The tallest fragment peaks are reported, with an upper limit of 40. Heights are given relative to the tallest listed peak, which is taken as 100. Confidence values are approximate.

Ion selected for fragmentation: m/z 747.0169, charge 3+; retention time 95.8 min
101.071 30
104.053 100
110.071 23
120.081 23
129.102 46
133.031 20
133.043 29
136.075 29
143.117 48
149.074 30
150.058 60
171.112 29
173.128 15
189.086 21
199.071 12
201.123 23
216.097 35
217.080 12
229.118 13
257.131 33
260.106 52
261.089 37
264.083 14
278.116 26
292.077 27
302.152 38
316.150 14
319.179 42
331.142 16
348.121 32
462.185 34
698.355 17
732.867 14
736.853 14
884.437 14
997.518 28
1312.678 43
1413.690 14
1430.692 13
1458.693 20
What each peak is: {"150.058": "y1", "278.116": "y2", "171.112": "b2", "302.152": "b3", "462.185": "b4", "1458.693": "b13", "260.106": "y2-H2O", "261.089": "y2-NH3", "348.121": "y3-NH3", "143.117": "a2", "316.150": "int. SLD", "101.071": "imm Q", "104.053": "imm M", "133.043": "imm C(cam)"}
Possible peptides:
  GLMC[+57.0215]PADETRTIISLDTSQM, highly likely
Precursor mass error: -1.9 ppm
Matched intensity: 48%
Bonds covered: 6 of 19
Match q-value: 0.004
Source protein: Alkyldihydroxyacetonephosphate synthase, peroxisomal (AGPS, O00116)
Residues: 244-263
Protein's organism: Homo sapiens
Precursor neutral mass: 2238.029 Da
Termini: one end was not made by the enzyme
Residues the ladder does not order: G1-L2, P5-I13, S14-S18

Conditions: Sampled organism(s): Homo sapiens. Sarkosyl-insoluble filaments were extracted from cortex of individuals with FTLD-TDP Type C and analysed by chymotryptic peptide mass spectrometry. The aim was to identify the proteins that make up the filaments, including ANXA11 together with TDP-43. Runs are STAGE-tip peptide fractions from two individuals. Experimental condition: material: prefrontal cortex, sarkosyl-insoluble filament extract; clinical group: FTLD-TDP type C; extract: sarkosyl-insoluble, chymotrypsin digest; fraction: 5. Protein digestion was performed with chymotrypsin. Recorded with HCD fragmentation (instrument: Q Exactive Plus).